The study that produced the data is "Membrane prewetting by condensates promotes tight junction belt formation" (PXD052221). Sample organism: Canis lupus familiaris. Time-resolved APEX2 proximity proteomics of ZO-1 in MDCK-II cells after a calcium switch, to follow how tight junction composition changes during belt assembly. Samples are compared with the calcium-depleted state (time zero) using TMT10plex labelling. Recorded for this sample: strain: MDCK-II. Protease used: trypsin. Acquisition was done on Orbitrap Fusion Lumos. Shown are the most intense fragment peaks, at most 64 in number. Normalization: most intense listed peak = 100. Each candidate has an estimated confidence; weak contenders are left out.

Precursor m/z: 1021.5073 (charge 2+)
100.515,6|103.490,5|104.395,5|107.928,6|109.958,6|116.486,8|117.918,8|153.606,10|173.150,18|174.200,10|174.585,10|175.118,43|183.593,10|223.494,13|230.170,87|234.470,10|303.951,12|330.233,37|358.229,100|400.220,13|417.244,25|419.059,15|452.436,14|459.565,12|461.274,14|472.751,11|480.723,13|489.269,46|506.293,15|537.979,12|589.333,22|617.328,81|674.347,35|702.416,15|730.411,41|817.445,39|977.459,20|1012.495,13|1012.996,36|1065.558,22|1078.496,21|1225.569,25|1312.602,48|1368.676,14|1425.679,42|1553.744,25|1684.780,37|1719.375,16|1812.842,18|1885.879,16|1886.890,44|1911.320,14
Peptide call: [TMT6plex]-QMQLSFTSSEQELER - 99%
Modified residues: a TMT 6/10/11-plex tag on the N-terminus; Elemental formula: C83[13C]4H141N22[15N]O31S; Monoisotopic mass: 2040.9989 Da; Error: +0.6 ppm; Intensity explained: 73%; Bond coverage: 10 of 14; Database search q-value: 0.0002; Stretches of unproven order: S8-E10, Q11-E12, L13-E14
Marked peaks: 175.118 y1+; 230.170 cleaved tag; 330.233 a1+; 358.229 b1+; 400.220 y3-NH3+; 417.244 y3+; 461.274 a2+; 489.269 b2+; 589.333 a3+; 617.328 b3+; 674.347 y5+; 702.416 a4+; 730.411 b4+; 817.445 b5+; 977.459 y8+; 1012.495 p-H2O++; 1012.996 p-NH3++; 1065.558 b7+; 1078.496 y9+; 1225.569 y10+; 1312.602 y11+; 1368.676 b10+; 1425.679 y12+; 1553.744 y13+; 1684.780 y14+